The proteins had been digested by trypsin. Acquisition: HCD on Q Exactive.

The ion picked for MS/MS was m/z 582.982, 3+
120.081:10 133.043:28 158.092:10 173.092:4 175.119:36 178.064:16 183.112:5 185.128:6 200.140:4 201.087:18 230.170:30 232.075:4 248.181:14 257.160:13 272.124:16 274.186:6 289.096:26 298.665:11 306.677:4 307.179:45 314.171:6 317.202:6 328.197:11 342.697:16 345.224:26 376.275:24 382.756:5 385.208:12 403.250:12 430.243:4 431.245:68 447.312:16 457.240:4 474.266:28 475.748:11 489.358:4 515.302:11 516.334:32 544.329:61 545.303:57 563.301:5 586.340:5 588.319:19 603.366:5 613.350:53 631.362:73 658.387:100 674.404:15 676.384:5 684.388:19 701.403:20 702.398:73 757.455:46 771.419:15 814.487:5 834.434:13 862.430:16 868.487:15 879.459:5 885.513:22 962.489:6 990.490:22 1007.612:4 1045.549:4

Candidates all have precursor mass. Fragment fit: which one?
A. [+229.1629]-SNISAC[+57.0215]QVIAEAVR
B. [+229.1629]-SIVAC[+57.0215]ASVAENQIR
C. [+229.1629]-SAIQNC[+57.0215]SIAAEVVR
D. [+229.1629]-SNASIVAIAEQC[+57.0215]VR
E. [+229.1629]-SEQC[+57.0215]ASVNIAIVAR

A; [+229.1629]-SNISAC[+57.0215]QVIAEAVR. Matches (b and y ions) = 16 for A, 2 for B, 5 for C, 6 for D and 3 for E.

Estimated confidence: 99%
Explained peaks:
mz,ion
175.12,y1
274.19,y2
345.22,y3
474.27,y4
545.30,y5
658.39,y6
757.46,y7
885.51,y8
1045.55,y9
317.20,b1
431.25,b2
544.33,b3
631.36,b4
702.40,b5
862.43,b6
990.49,b7
158.09,y1-NH3
257.16,y2-NH3
328.20,y3-NH3
457.24,y4-NH3
868.49,y8-NH3
613.35,b4-H2O
684.39,b5-H2O
403.25,a2
516.33,a3
603.37,a4
674.40,a5
834.43,a6
962.49,a7
173.09,int. AE-CO
185.13,int. IA
201.09,int. AE
232.08,int. AC[+57.0215]
272.12,int. AEA
289.10,int. C[+57.0215]Q
314.17,int. IAE
385.21,int. IAEA
133.04,imm(C(cam))
230.17,cleaved tag